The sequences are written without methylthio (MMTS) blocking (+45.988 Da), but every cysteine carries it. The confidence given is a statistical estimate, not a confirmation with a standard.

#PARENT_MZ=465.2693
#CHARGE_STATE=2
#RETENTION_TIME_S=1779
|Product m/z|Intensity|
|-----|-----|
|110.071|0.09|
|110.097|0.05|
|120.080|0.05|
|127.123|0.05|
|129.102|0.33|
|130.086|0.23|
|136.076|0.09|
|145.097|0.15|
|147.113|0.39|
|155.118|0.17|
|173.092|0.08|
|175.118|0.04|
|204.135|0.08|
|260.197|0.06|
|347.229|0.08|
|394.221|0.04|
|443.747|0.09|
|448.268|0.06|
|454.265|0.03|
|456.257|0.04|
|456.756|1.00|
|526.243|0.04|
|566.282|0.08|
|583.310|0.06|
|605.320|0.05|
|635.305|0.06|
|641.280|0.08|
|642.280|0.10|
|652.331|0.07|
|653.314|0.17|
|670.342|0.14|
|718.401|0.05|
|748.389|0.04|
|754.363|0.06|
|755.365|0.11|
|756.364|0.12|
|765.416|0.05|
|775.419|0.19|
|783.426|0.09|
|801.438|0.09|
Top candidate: KVTPEDLK
Confidence: uncertain
Annotation: 129.102 y1-H2O, 130.086 y1-NH3, 147.113 y1, 260.197 y2, 456.756 parent-NH3²⁺, 583.310 y5-H2O, 652.331 b6-H2O, 653.314 b6-NH3, 670.342 b6, 765.416 b7-H2O, 783.426 b7, 801.438 y7

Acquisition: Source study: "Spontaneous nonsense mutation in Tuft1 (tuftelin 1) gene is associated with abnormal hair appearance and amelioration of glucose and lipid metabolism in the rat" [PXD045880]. The specimen is from Rattus norvegicus. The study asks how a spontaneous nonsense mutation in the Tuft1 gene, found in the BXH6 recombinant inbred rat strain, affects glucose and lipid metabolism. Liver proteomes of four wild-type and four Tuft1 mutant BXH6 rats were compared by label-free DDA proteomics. The sample was digested using trypsin. Mass spectrometer: Orbitrap Exploris 480. Fragmentation method: HCD.